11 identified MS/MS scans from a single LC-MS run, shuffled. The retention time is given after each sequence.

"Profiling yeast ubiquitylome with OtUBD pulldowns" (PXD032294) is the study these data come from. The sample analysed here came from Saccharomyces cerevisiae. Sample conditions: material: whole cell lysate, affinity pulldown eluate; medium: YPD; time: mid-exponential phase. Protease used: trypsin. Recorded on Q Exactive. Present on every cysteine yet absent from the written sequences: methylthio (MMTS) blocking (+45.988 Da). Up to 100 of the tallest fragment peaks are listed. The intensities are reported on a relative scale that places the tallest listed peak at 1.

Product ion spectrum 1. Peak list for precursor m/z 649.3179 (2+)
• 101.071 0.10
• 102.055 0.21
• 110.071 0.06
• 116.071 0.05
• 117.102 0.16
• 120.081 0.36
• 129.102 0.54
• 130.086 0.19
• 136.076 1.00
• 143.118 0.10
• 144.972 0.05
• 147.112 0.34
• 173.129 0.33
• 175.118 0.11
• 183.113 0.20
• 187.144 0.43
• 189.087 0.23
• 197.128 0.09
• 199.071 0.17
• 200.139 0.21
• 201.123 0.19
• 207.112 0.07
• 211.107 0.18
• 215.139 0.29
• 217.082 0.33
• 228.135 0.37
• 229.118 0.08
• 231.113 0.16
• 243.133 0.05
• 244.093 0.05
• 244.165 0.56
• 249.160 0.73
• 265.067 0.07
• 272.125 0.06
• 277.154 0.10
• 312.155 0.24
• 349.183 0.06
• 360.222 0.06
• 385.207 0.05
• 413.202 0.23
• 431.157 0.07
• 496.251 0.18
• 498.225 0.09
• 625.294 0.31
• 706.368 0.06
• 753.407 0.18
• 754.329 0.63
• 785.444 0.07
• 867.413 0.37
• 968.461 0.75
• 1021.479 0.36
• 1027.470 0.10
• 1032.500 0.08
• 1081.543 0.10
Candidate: DTLTLEEFSSR (0.99)
What each peak is: 175.118: y1; 349.183: y3; 496.251: y4; 625.294: y5; 754.329: y6; 867.413: y7; 968.461: y8; 1081.543: y9; 217.082: b2; 199.071: b2-H2O; 312.155: b3-H2O; 413.202: b4-H2O; 189.087: a2; 102.055: imm E; 120.081: imm F
Eluted at 104.1 min

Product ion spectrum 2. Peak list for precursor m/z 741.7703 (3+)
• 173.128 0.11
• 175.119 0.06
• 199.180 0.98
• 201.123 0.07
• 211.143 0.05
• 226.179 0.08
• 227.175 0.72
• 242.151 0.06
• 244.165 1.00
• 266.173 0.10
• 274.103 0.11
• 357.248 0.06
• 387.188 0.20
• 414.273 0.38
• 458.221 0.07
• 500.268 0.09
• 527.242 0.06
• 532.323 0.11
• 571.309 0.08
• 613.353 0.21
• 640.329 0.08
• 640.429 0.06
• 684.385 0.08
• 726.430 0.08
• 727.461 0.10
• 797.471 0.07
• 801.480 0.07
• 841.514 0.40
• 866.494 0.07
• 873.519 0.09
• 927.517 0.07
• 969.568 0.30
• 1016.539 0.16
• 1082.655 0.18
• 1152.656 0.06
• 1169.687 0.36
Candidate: LIISDALASAVSLQNSLIGLPK (0.99)
What each peak is: 244.165: y2; 357.248: y3; 414.273: y4; 640.429: y6; 727.461: y7; 841.514: y8; 969.568: y9; 1082.655: y10; 1169.687: y11; 227.175: b2; 613.353: b6; 726.430: b7; 797.471: b8; 1152.656: y11-NH3; 866.494: b9-H2O; 199.180: a2; 173.128: internal IS-CO; 201.123: internal IS; 211.143: internal LP; 242.151: internal LQ; 274.103: internal SDA; 387.188: internal ISDA
Eluted at 167.1 min

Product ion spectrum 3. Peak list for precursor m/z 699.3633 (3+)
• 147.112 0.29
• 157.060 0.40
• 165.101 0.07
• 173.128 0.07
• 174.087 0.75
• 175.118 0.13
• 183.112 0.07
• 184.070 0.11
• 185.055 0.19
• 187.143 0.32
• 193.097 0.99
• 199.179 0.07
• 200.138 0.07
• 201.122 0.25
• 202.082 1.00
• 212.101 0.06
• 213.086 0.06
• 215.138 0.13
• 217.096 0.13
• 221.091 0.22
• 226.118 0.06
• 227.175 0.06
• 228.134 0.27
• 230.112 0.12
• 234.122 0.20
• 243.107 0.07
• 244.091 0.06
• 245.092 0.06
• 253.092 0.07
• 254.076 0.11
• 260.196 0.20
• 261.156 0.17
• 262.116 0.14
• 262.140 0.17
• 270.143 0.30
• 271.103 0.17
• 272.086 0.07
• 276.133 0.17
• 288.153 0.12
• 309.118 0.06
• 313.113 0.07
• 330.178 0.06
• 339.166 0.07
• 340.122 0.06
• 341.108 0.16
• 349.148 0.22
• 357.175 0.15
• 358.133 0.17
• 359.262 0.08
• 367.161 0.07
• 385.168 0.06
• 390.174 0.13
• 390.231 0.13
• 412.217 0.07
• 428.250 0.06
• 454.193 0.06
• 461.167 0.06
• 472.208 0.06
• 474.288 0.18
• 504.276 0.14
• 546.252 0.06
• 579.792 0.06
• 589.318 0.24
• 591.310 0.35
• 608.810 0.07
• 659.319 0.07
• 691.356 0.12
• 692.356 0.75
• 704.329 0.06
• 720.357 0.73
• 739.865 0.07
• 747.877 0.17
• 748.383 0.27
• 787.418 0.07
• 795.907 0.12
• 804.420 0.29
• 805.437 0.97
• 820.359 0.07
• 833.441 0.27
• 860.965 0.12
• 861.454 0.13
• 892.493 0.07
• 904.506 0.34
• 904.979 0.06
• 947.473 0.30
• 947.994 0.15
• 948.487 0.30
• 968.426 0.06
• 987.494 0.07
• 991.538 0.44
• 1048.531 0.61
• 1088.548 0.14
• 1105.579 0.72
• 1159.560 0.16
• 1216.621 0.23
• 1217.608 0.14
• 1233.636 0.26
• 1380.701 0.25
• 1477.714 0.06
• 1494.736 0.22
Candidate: NSSSLLNFQNSVLTSNKDK (0.90)
What each peak is: 147.112: y1; 262.140: y2; 390.231: y3; 504.276: y4; 591.310: y5; 692.356: y6; 805.437: y7; 904.506: y8; 991.538: y9; 1105.579: y10; 1233.636: y11; 1380.701: y12; 1494.736: y13; 747.877: y13^2+; 804.420: y14^2+; 860.965: y15^2+; 947.994: y17^2+; 202.082: b2; 1088.548: y10-NH3; 1216.621: y11-NH3; 608.810: y11-NH3^2+; 1477.714: y13-NH3; 795.907: y14-NH3^2+; 184.070: b2-H2O; 185.055: b2-NH3; 271.103: b3-H2O; 272.086: b3-NH3; 358.133: b4-H2O; 174.087: a2; 1048.531: parent^2+; 173.128: internal SL-CO; 183.112: internal SL-H2O; 187.143: internal LT-CO; 199.179: internal LL-CO; 200.138: internal LN-CO; 201.122: internal SL; 215.138: internal LT; 227.175: internal LL; 228.134: internal LN; 234.122: internal NF-CO; 243.107: internal QN; 262.116: internal NF; 270.143: internal SSL-H2O; 276.133: internal FQ; 288.153: internal SSL; 330.178: internal SNK; 390.174: internal NFQ; 428.250: internal SLLN; 748.383: y13^2+ isotope; 948.487: y17^2+ isotope
Eluted at 111.7 min

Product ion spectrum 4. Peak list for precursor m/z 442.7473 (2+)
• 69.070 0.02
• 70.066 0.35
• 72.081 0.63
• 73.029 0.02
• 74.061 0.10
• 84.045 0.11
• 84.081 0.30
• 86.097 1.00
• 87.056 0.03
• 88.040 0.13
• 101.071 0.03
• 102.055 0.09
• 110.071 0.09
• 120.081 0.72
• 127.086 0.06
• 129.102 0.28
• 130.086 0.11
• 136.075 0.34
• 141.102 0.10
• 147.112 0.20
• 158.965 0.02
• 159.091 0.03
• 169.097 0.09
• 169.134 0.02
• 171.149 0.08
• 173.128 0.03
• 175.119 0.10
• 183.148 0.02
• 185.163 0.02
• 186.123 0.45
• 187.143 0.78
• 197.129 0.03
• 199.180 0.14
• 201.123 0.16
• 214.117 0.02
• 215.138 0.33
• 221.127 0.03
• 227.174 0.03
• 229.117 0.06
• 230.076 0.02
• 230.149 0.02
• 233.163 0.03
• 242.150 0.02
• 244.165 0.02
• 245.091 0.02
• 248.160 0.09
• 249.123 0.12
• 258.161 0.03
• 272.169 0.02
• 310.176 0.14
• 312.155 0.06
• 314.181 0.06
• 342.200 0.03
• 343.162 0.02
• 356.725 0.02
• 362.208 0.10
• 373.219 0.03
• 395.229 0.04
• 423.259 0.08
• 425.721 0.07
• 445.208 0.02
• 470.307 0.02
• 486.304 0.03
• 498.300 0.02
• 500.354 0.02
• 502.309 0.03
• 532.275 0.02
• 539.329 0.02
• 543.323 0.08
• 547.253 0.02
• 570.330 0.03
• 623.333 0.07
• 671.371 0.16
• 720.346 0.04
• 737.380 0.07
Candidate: NVTFLYK (0.95)
What each peak is: 147.112: y1; 310.176: y2; 423.259: y3; 570.330: y4; 671.371: y5; 214.117: b2; 129.102: y1-H2O; 130.086: y1-NH3; 445.208: b4-NH3; 87.056: a1; 186.123: a2; 173.128: internal VT-CO; 201.123: internal VT; 221.127: internal TF-CO; 249.123: internal TF; 362.208: internal TFL; 72.081: imm V; 74.061: imm T; 84.081: imm K-NH3; 86.097: imm L/I; 120.081: imm F; 136.075: imm Y
Eluted at 83.2 min

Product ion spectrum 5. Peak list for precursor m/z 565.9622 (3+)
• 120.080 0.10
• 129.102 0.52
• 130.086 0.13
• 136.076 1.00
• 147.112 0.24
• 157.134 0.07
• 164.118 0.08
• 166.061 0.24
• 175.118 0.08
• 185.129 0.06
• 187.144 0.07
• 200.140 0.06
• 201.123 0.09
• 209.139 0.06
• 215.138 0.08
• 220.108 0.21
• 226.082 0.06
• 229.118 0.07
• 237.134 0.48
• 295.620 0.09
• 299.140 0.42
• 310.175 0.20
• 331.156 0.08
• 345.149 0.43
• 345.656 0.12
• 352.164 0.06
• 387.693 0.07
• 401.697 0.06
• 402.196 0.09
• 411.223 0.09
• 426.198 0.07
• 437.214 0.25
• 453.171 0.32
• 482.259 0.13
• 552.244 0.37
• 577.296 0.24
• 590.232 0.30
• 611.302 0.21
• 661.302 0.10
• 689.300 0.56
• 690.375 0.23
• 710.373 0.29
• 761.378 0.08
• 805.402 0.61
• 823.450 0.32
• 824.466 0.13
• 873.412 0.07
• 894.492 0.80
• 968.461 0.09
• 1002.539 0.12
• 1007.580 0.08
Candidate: VHDAEHIAIVEATYK (0.99)
What each peak is: 147.112: y1; 310.175: y2; 411.223: y3; 482.259: y4; 611.302: y5; 710.373: y6; 823.450: y7; 894.492: y8; 1007.580: y9; 237.134: b2; 352.164: b3; 552.244: b5; 689.300: b6; 345.149: b6^2+; 401.697: b7^2+; 873.412: b8; 437.214: b8^2+; 129.102: y1-H2O; 130.086: y1-NH3; 209.139: a2; 661.302: a6; 157.134: internal IA-CO; 185.129: internal IA; 201.123: internal VE-CO; 229.118: internal VE; 453.171: internal HDAE; 136.076: imm Y
Eluted at 71.2 min

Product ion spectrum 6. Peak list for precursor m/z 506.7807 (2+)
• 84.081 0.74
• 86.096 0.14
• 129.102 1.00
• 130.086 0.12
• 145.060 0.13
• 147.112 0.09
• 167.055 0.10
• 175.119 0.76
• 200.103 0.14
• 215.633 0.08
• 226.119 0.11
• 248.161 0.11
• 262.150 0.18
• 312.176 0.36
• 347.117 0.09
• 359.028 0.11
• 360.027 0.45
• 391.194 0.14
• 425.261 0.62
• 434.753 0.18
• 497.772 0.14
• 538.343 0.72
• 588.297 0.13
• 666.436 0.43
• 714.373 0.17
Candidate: SGSDKLIHR (0.99)
What each peak is: 175.119: y1; 312.176: y2; 425.261: y3; 538.343: y4; 666.436: y5; 434.753: y7^2+; 145.060: b2; 347.117: b4; 588.297: b6; 497.772: parent-H2O^2+; 84.081: imm K-NH3; 86.096: imm L/I
Eluted at 27.1 min

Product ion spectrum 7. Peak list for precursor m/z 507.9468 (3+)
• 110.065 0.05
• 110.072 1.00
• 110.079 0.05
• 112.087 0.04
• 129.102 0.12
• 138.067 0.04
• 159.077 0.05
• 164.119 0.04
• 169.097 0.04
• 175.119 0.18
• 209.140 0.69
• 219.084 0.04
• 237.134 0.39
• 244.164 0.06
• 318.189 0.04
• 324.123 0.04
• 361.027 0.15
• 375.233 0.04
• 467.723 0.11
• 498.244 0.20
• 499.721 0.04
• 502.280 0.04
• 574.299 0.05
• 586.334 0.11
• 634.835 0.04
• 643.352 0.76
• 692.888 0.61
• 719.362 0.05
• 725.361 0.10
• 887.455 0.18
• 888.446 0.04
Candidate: HVNKRPASGAEISR (0.99)
What each peak is: 175.119: y1; 375.233: y3; 719.362: y7; 887.455: y9; 586.334: y11^2+; 643.352: y12^2+; 692.888: y13^2+; 237.134: b2; 318.189: b5^2+; 574.299: b11^2+; 634.835: y12-NH3^2+; 110.065: b2-H2O^2+; 209.140: a2; 159.077: internal AS; 169.097: internal PA; 110.072: imm H; 112.087: imm R-NH3
Eluted at 23.6 min

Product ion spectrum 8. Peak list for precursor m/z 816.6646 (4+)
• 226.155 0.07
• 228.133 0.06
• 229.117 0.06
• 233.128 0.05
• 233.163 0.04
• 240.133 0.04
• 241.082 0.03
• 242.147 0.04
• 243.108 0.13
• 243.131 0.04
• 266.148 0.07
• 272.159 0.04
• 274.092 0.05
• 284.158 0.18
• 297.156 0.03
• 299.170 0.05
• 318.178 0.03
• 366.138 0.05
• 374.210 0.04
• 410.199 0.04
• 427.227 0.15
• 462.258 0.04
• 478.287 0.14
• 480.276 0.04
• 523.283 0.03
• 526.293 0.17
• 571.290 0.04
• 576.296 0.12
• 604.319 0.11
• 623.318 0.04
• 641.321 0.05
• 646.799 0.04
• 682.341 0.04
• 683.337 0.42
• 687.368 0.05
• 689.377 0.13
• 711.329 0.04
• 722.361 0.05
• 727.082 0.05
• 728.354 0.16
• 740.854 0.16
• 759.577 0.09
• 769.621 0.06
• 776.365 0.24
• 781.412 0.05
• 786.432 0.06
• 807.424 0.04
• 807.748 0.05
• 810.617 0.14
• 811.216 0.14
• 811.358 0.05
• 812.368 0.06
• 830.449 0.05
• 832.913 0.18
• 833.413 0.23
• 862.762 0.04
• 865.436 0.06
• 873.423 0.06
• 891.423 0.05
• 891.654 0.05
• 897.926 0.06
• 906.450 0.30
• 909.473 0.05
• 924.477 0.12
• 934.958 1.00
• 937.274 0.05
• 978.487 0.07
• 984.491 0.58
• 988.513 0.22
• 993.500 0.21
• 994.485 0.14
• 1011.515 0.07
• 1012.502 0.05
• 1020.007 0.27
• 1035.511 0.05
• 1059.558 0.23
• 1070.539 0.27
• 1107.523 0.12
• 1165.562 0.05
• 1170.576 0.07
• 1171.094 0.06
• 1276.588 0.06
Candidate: ALNQVDSPVSITAVGFIADISNSLEEDFRR (0.90)
What each peak is: 478.287: y3; 297.156: y4^2+; 722.361: y5; 1165.562: y9; 683.337: y11^2+; 740.854: y12^2+; 776.365: y13^2+; 832.913: y14^2+; 906.450: y15^2+; 934.958: y16^2+; 984.491: y17^2+; 1020.007: y18^2+; 1070.539: y19^2+; 1170.576: y21^2+; 299.170: b3; 427.227: b4; 526.293: b5; 641.321: b6; 728.354: b7; 924.477: b9; 1011.515: b10; 576.296: y4-NH3; 897.926: y15-NH3^2+; 410.199: b4-NH3; 623.318: b6-H2O; 711.329: b7-NH3; 993.500: b10-H2O; 994.485: b10-NH3; 228.133: internal LN; 229.117: internal DI; 243.108: internal NQ; 243.131: internal LE; 266.148: internal SPV-H2O; 272.159: internal TAV; 284.158: internal SPV; 318.178: internal GFI; 833.413: y14^2+ isotope
Eluted at 174.5 min

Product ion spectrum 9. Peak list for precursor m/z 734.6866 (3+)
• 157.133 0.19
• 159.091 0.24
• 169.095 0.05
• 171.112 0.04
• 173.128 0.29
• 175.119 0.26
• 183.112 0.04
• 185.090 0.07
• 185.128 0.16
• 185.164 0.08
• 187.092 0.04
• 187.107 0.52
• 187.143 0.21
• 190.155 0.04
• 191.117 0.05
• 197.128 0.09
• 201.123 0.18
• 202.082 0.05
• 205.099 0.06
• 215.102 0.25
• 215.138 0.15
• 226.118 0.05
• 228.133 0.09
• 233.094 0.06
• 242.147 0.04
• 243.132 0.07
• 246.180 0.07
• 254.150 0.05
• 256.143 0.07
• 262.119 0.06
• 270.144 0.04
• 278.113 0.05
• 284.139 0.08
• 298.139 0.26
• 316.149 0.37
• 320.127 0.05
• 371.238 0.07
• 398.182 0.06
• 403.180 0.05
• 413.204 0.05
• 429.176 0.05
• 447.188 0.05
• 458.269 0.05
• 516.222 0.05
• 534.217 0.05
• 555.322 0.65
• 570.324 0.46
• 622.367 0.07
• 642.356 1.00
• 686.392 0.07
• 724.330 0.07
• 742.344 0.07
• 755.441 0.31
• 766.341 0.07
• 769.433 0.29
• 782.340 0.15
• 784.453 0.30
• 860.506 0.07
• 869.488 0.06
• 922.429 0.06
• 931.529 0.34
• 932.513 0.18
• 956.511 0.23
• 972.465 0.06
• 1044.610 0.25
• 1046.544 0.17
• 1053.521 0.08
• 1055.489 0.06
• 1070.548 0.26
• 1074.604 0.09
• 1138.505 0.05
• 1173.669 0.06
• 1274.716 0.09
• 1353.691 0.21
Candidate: DVTMSSLDPWNSNISPSPVR (0.99)
What each peak is: 175.119: y1; 371.238: y3; 458.269: y4; 555.322: y5; 642.356: y6; 755.441: y7; 869.488: y8; 956.511: y9; 1070.548: y10; 1353.691: y12; 215.102: b2; 316.149: b3; 447.188: b4; 534.217: b5; 1053.521: y10-NH3; 298.139: b3-H2O; 429.176: b4-H2O; 187.107: a2; 173.128: internal VT-CO; 183.112: internal VT-H2O; 185.090: internal SP; 197.128: internal PV; 201.123: internal VT; 202.082: internal NS; 205.099: internal TM-CO; 228.133: internal NI; 233.094: internal TM; 256.143: internal PW-CO; 284.139: internal PW; 320.127: internal TMS; 398.182: internal PWN; 403.180: internal SSLD; 413.204: internal SLDP; 159.091: imm W
Eluted at 139.1 min

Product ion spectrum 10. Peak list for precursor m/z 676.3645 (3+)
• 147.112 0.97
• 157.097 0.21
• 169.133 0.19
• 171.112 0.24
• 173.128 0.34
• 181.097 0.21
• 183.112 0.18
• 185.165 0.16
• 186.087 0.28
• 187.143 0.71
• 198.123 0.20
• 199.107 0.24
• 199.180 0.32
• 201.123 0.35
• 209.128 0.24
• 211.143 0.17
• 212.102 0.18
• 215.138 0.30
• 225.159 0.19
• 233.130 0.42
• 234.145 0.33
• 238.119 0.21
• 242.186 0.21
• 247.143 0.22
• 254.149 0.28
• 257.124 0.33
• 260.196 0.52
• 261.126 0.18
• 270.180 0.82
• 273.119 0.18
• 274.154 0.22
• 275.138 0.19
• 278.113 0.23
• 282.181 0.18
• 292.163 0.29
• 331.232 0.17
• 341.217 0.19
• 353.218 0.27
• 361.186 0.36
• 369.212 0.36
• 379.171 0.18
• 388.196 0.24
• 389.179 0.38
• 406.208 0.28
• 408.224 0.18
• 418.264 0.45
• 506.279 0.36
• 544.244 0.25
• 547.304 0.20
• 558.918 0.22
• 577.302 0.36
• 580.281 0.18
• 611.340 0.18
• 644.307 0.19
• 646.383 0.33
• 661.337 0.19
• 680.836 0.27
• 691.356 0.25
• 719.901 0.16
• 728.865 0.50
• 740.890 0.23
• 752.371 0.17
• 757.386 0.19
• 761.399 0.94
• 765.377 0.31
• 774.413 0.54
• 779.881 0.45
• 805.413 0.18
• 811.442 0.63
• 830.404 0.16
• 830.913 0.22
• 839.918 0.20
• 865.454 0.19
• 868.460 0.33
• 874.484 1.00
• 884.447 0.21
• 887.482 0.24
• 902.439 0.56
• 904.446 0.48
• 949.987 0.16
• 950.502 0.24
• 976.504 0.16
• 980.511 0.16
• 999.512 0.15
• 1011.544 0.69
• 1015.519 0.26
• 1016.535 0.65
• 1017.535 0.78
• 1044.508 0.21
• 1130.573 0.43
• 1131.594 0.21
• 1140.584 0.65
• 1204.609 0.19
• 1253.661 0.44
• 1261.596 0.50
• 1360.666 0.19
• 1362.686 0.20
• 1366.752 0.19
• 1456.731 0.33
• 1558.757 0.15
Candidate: KYNPSALIEHLDVESALK (0.99)
What each peak is: 147.112: y1; 260.196: y2; 331.232: y3; 418.264: y4; 547.304: y5; 274.154: y5^2+; 646.383: y6; 761.399: y7; 874.484: y8; 1011.544: y9; 506.279: y9^2+; 1140.584: y10; 1253.661: y11; 1366.752: y12; 811.442: y15^2+; 868.460: y16^2+; 949.987: y17^2+; 292.163: b2; 406.208: b3; 774.413: b7; 887.482: b8; 1016.535: b9; 577.302: b10^2+; 691.356: b12^2+; 740.890: b13^2+; 805.413: b14^2+; 884.447: b16^2+; 242.186: y2-H2O; 201.123: y4-NH3^2+; 275.138: b2-NH3; 388.196: b3-H2O; 389.179: b3-NH3; 644.307: b6-NH3; 757.386: b7-NH3; 999.512: b9-NH3; 839.918: b15-H2O^2+; 212.102: internal NP; 278.113: internal YN; 369.212: internal PSAL; 611.340: internal PSALIE; 1017.535: b9 isotope
Eluted at 128.2 min

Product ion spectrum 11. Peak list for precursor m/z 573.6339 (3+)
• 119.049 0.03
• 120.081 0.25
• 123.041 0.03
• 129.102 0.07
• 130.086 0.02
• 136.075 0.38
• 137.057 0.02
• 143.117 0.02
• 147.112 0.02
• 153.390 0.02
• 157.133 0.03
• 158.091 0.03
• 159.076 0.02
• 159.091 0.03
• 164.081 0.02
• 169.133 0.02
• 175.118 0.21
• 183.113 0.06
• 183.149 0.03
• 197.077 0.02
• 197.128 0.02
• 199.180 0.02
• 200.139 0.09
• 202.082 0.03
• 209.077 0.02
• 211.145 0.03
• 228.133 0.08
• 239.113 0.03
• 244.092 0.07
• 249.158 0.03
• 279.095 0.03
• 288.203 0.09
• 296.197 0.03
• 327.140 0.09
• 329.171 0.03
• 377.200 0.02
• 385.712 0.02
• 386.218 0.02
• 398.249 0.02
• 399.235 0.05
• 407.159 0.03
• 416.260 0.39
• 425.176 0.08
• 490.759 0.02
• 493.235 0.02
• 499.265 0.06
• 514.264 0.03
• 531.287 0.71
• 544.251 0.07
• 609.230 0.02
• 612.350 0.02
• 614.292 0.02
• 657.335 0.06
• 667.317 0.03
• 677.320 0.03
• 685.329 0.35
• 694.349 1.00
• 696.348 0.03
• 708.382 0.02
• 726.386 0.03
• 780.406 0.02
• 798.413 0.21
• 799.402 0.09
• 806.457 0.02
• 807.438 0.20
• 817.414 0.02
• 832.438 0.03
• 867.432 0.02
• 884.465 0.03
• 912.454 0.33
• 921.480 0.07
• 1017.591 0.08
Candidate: ADTHFLLNIYDQLR (0.99)
What each peak is: 175.118: y1; 288.203: y2; 416.260: y3; 531.287: y4; 694.349: y5; 807.438: y6; 921.480: y7; 425.176: b4; 685.329: b6; 798.413: b7; 912.454: b8; 158.091: y1-NH3; 398.249: y3-H2O; 399.235: y3-NH3; 514.264: y4-NH3; 677.320: y5-NH3; 667.317: b6-H2O; 780.406: b7-H2O; 159.076: a2; 657.335: a6; 884.465: a8; 200.139: internal LN-CO; 228.133: internal LN; 239.113: internal TH; 244.092: internal DQ; 279.095: internal YD; 499.265: internal THFL; 120.081: imm F; 136.075: imm Y
Eluted at 148.2 min